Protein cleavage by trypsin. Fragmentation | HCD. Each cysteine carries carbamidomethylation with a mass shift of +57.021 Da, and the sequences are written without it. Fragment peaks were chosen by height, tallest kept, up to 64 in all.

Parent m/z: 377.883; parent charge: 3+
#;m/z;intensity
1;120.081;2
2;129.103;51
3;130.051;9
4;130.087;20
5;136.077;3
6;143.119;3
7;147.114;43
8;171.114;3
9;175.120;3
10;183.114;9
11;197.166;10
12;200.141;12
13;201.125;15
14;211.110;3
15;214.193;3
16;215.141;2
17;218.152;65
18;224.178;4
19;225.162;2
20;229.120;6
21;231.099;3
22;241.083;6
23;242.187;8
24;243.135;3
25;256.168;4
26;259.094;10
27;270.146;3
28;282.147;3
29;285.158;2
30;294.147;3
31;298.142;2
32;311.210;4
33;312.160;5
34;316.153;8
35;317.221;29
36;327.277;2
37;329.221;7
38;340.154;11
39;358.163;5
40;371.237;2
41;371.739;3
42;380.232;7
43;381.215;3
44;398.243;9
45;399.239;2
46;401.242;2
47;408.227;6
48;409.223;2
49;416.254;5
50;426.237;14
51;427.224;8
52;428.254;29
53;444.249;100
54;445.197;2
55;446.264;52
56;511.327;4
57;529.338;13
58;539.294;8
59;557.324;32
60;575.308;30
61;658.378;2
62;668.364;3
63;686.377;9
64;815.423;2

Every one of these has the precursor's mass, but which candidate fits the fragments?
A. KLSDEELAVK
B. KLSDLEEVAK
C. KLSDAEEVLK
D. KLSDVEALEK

Answer: B
Matched b and y ion counts: 6 for A, 10 for B, 4 for C and 4 for D.

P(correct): 0.99
Marked peaks: {"129.10": "y1-H2O+", "130.09": "y1-NH3+", "143.12": "int VA-CO", "147.11": "y1+", "171.11": "int VA", "200.14": "y2-H2O+", "201.13": "y2-NH3+", "214.19": "a2+", "215.14": "int LE-CO", "218.15": "y2+", "224.18": "b2-H2O+", "225.16": "b2-NH3+", "229.12": "int DL", "231.10": "int EE-CO", "241.08": "int EE-H2O", "242.19": "b2+", "243.14": "int LE", "259.09": "int EE", "298.14": "int LSD-H2O", "311.21": "b3-H2O+", "316.15": "int LSD", "317.22": "y3+", "329.22": "b3+", "340.15": "int DLE-H2O", "358.16": "int DLE", "416.25": "a4+", "426.24": "b4-H2O+", "427.22": "b4-NH3+", "428.25": "y4-H2O+", "444.25": "b4+", "445.20": "int SDLE", "446.26": "y4+", "575.31": "y5+", "658.38": "a6+", "668.36": "b6-H2O+", "686.38": "b6+", "815.42": "b7+"}